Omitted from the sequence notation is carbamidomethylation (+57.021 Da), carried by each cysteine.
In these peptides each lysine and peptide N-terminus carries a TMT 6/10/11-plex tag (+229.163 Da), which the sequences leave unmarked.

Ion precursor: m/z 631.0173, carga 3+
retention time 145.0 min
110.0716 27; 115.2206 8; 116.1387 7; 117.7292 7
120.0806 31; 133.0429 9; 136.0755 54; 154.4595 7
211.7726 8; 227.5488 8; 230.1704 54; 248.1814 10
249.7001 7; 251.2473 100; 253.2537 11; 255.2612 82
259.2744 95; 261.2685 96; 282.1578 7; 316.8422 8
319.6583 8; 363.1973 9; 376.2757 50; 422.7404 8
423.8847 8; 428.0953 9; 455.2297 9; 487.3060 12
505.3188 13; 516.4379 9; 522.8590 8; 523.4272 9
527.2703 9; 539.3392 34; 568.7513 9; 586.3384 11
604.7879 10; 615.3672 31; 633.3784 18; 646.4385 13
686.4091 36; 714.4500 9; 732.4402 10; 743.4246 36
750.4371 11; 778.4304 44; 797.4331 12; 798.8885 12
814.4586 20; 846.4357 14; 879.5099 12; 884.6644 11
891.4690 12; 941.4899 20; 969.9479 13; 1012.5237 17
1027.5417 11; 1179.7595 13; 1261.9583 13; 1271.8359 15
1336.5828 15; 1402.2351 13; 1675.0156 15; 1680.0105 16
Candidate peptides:
#1 GVTQYYAFVQEK (confidence 99%)
Formula: C83[13C]8H137N17[15N]2O24
Monoisotopic mass: 1890.0293 Da
Mass error: +0.4 ppm
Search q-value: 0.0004
Source protein: RNA helicase (MGAL_10B063379, A0A126Q9D7)
Location: 267-278
Protein's organism: Mytilus galloprovincialis
Annotated peaks: [(120.0806, "Imm-F"), (136.0755, "Imm-Y"), (230.1704, "cleaved tag"), (376.2757, "y1"), (487.3060, "b3"), (505.3188, "y2"), (615.3672, "b4"), (633.3784, "y3"), (732.4402, "y4"), (750.4371, "a5"), (778.4304, "b5"), (879.5099, "y5"), (941.4899, "b6"), (1012.5237, "b7")]

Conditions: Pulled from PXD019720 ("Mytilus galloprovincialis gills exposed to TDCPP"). Sample species: Mytilus galloprovincialis. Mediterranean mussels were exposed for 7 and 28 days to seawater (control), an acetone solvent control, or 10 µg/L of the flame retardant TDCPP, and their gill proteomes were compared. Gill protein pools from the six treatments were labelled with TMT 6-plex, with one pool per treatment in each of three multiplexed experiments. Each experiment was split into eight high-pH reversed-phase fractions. Sample details: run type: fraction series; material: gills; mixed conditions: control, solvent control (acetone) and TDCPP 10 µg/L at 7 and 28 days; extract: high pH reversed-phase peptide fraction; fraction: fraction 5. Protein cleavage by trypsin. Instrument = LTQ Orbitrap Elite.